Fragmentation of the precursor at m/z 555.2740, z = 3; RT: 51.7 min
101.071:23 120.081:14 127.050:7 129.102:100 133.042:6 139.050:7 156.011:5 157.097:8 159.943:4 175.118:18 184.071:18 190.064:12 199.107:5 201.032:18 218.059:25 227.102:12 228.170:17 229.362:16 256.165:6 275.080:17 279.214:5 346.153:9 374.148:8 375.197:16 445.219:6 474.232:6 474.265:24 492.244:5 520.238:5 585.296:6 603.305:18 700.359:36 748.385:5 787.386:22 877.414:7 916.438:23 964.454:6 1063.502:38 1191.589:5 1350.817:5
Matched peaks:
175.12 → y1 +R
375.20 → y3 +AE
474.27 → y4 +V
603.31 → y5 +E
700.36 → y6 +P
787.39 → y7 +S
916.44 → y8 +E
1063.50 → y9 +F
1191.59 → y10 +K
218.06 → b2 +GC[+57.0215]
275.08 → b3 +G
374.15 → b4 +V
877.41 → b8
964.45 → b9 +S
585.30 → y5-H2O
190.06 → a2
346.15 → a4
129.10 → int GV-CO
157.10 → int GV
199.11 → int PE-CO
227.10 → int PE
228.17 → int VK
256.17 → int GVV
492.24 → int KFES
120.08 → immonium F
133.04 → immonium C(cam)
Possible peptides:
1. GC[+57.0215]GVVKFESPEVAER (99%)
Modifications: carbamidomethylation on C2; Calculated mass: 1662.8036 Da; Precursor error: -2.0 ppm; Matched intensity: 78%; Cleavages seen: 12 of 14; From protein: Heterogeneous nuclear ribonucleoprotein M (HNRNPM, P52272); Position in protein: 693-707; Protein's organism: Homo sapiens; Residues whose order the peaks leave open: G1-C2, A13-E14

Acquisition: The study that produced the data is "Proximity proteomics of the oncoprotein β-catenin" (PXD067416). The material is from Homo sapiens. Digestion was done with trypsin. Peptides were fragmented with HCD and the spectra were recorded on LTQ Orbitrap Velos.